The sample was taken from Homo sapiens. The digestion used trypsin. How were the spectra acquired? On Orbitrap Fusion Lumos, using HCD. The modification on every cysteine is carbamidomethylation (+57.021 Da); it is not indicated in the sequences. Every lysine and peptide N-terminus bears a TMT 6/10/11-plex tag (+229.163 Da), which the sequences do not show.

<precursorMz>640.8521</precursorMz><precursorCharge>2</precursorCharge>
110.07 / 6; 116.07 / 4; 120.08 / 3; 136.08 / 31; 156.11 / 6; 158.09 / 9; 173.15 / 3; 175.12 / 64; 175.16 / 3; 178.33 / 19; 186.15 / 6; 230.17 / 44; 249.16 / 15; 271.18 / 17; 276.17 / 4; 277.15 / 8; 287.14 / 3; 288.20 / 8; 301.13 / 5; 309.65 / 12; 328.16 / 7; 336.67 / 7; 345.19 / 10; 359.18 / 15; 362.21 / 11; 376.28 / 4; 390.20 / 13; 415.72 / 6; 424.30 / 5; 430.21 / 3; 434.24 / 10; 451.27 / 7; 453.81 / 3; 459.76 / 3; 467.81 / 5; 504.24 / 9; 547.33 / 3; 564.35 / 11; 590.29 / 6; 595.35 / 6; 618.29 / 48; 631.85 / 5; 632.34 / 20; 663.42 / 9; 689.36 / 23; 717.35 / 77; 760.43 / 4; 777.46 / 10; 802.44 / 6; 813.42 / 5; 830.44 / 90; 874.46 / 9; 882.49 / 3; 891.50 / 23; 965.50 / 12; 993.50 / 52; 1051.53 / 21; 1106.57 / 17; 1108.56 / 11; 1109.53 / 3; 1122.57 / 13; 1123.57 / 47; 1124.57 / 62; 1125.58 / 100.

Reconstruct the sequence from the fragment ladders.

Precursor record: m/z 640.8521 | charge 2+ | neutral mass 1279.690 Da.

Series: y; read from: C-terminus; start: water plus a proton (19.018):
y1 175.12: +156.10 = R
y2 288.20: +113.08 = L/I
y3 451.27: +163.07 = Y
y4 564.35: +113.08 = L/I
y5 663.42: +99.07 = V
y6 777.46: +114.04 = N
y7 891.50: +114.04 = N
Gap from the last y ion to MH+: 389.20 = C(+57.02) with the terminal +229.16

b series, N-terminal residue first, counted from a proton (1.007):
b1 390.20: +389.19 = C(+57.02) with the terminal +229.16
b2 504.24: +114.04 = N
b3 618.29: +114.05 = N
b4 717.35: +99.06 = V
b5 830.44: +113.09 = L/I
b6 993.50: +163.06 = Y
Remaining mass between the last b ion and MH+ - H2O: 269.19 = a mass that would fit L/I + R

With a calculated mass of 1279.691 Da, CNNVLYIR is the matched peptide. The masses do not tell L from I, so that choice is not read from the ladders.

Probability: 99%
Peak identities: 830.44 b5, 717.35 b4, 175.12 y1, 993.50 b6, 618.29 b3, 230.17 whole tag, 136.08 imm(Y), 891.50 y7, 689.36 a4, 632.34 precursor-NH3²⁺, 271.18 y2-NH3, 249.16 internal-LY-CO, 390.20 b1, 965.50 a6, 362.21 a1, 564.35 y4, 777.46 y6, 434.24 y3-NH3, 158.09 y1-NH3, 663.42 y5, 504.24 b2, 288.20 y2, 277.15 internal-LY, 328.16 internal-NNV, 451.27 y3, 802.44 a5, 590.29 a3, 813.42 b5-NH3, 631.85 precursor-H2O²⁺, 760.43 y6-NH3, 547.33 y4-NH3